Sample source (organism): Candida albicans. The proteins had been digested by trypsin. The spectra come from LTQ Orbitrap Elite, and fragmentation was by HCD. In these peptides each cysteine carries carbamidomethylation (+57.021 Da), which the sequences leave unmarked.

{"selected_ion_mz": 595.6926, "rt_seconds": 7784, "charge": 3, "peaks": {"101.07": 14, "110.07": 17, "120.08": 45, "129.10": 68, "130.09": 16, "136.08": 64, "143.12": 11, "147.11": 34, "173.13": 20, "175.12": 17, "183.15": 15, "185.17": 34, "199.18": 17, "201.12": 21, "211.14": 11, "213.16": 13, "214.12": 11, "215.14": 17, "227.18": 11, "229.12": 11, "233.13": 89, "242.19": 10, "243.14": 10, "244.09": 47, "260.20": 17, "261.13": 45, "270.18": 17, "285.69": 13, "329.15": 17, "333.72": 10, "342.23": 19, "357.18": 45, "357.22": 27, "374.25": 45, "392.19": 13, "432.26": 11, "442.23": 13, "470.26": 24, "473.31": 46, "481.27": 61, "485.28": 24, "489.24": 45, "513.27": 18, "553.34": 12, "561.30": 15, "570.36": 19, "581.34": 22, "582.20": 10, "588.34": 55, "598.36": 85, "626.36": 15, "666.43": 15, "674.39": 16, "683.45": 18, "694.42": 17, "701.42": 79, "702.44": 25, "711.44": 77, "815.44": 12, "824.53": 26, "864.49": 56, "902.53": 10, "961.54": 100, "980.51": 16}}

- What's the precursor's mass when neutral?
  1784.056 Da. Working: subtract the proton mass 1.00728 from the m/z, then multiply by 3.

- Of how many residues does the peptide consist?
  Residue count: 15.

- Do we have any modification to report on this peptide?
  Negative.

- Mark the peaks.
  y1 at 147.11; y2 at 260.20; y3 at 374.25; y4 at 473.31; y5 at 588.34; y6 at 701.42; y7 at 864.49; y8 at 961.54; y8 2+ at 481.27; b2 at 242.19; b3 at 357.22; b4 at 485.28; b5 at 598.36; b6 at 711.44; b7 at 824.53; y1-H2O at 129.10; y1-NH3 at 130.09; b5-NH3 at 581.34; b6-NH3 at 694.42; a5 at 570.36; a6 at 683.45; int. LP-CO at 183.15; int. LI-CO at 199.18; int. LD-CO at 201.12; int. LP at 211.14; int. VN at 214.12; int. LI at 227.18; int. LD at 229.12; int. PY-CO at 233.13; int. DQ at 244.09; int. PY at 261.13; int. DVN at 329.15; int. DQL at 357.18; int. YLD at 392.19; int. PYLD at 489.24; Imm-Q at 101.07; Imm-Y at 136.08

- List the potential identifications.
    IKDQLILPYLDVNLK | secure

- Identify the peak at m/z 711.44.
  The signal at m/z 711.44 corresponds to b6, namely the first 6 residues (IKDQLI), charge 1+.

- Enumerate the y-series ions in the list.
  y1, y2, y3, y4, y5, y6, y7 and y8.

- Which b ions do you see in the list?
  b2, b3, b4, b5, b6 and b7.

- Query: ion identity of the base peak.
  Identity of m/z 961.54: y8 - the last 8 residues (PYLDVNLK), charge 1+.